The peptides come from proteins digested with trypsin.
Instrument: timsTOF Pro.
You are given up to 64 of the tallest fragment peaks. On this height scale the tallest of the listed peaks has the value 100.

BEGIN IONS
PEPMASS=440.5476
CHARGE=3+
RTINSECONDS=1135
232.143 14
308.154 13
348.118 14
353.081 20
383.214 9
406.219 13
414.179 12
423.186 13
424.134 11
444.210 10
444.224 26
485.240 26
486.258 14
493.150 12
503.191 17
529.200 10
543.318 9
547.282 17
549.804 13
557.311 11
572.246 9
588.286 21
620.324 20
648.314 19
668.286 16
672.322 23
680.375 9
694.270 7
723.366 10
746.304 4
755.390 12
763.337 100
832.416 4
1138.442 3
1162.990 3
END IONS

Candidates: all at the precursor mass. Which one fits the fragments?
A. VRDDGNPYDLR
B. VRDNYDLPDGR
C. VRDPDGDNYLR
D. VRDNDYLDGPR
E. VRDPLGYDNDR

VRDNYDLPDGR, listed as B.

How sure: 0.99
Annotated peaks: y_2 (232.143); y_4 (444.224); b_4 (485.240); y_5 (557.311); b_5 (648.314); y_6 (672.322); b_6-17 (746.304); b_6 (763.337)